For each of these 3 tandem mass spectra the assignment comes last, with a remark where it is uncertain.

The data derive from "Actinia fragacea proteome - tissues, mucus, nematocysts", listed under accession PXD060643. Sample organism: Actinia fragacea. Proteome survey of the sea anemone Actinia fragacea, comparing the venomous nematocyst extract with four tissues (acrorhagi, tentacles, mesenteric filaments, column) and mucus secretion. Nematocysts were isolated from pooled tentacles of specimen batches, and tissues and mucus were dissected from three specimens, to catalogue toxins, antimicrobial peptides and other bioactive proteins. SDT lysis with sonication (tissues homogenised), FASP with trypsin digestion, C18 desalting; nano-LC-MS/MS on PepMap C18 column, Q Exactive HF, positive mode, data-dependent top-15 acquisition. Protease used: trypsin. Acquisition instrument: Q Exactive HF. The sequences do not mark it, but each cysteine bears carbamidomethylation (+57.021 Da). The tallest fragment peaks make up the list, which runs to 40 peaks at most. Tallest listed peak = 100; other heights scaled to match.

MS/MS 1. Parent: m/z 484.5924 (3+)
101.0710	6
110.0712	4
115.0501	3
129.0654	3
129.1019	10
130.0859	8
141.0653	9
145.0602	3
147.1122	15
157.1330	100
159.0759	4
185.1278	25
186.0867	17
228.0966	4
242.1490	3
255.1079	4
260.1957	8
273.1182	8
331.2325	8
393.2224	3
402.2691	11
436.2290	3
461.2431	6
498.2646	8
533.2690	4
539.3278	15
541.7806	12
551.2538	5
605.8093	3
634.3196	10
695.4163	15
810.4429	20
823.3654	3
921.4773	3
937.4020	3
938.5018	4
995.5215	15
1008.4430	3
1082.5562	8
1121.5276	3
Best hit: ALGGASGQDGVHAALK
P(correct): 99%
Ions assigned: Q immonium at 101.0710; H immonium at 110.0712; GG internal at 115.0501; GA internal at 129.0654; y1-H2O at 129.1019; y1-NH3 at 130.0859; AS-H2O internal at 141.0653; SG internal at 145.0602; y1 at 147.1122; a2 at 157.1330; AS internal at 159.0759; b2 at 185.1278; GQ internal at 186.0867; b3 at 242.1490; SGQ-H2O internal at 255.1079; y2 at 260.1957; SGQ internal at 273.1182; y3 at 331.2325; HAAL internal at 393.2224; y4 at 402.2691; y9-NH3^2 at 461.2431; y10^2 at 498.2646; y11-NH3^2 at 533.2690; y5 at 539.3278; y11^2 at 541.7806; y13^2 at 605.8093; y14^2 at 634.3196; y7 at 695.4163; y8 at 810.4429; y9-NH3 at 921.4773; y9 at 938.5018; y10 at 995.5215; y11 at 1082.5562; b13 at 1121.5276

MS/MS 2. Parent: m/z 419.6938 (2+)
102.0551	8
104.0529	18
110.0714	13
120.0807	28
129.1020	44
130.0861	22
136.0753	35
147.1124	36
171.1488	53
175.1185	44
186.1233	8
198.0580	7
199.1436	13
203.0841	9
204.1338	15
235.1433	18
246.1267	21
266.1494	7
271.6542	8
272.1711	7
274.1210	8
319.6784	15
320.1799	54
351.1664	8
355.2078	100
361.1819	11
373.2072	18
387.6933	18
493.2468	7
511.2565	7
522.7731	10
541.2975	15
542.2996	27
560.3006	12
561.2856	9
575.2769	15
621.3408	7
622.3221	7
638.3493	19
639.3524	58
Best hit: M[+15.9949]MENIGK
P(correct): 65%
Also possible: MM[+15.9949]ENIGK, probability 30%
The site of the modification is ambiguous.
Ions assigned (first sequence): E immonium at 102.0551; M immonium at 104.0529; y1-H2O at 129.1020; y1-NH3 at 130.0861; y1 at 147.1124; y2-H2O at 186.1233; y2 at 204.1338; y5-H2O^2 at 271.6542; p-CH4SO^2 at 387.6933; y5-H2O at 542.2996; y5 at 560.3006

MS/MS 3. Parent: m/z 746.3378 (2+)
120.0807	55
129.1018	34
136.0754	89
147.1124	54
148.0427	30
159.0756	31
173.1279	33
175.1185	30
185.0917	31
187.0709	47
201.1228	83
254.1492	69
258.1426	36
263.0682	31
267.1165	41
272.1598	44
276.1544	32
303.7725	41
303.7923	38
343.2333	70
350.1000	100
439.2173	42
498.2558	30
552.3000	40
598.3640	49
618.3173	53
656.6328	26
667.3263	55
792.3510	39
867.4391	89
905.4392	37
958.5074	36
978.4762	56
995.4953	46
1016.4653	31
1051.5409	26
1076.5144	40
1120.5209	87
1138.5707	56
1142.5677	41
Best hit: SDM[+15.9949]FQTVDLYEK
P(correct): 99%
Ions assigned: F immonium at 120.0807; y1-H2O at 129.1018; Y immonium at 136.0754; y1 at 147.1124; TV-CO internal at 173.1279; TV internal at 201.1228; y2-H2O at 258.1426; DM[+15.9949] internal at 263.0682; y2 at 276.1544; b3 at 350.1000; y3 at 439.2173; y8^2 at 498.2558; y4 at 552.3000; y5 at 667.3263; y7 at 867.4391; y8-NH3 at 978.4762; y8 at 995.4953; y9 at 1142.5677